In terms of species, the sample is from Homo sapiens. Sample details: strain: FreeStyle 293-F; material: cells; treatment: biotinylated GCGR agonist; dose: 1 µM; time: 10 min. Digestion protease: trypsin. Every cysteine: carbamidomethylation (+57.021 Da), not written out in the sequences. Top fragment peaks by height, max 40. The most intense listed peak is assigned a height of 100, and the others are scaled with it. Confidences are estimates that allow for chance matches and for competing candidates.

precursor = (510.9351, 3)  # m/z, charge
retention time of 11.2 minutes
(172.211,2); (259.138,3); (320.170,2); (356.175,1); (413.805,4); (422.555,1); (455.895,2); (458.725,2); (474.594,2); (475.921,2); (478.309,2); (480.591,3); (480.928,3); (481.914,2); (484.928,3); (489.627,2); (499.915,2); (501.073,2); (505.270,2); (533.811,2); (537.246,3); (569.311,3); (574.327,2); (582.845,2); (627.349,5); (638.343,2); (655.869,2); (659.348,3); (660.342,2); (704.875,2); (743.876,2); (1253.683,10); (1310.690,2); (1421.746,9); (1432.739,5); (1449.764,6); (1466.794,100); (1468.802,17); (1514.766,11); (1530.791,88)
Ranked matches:
- YGGIPNFSHRQVR, probability 60%
Neutral mass: 1529.783 Da
Annotation:
* 1253.683 = y10+
* 627.349 = y10++
* 1310.690 = y11+
* 655.869 = y11++
* 505.270 = parent-NH3+++
* 1530.791 = parent+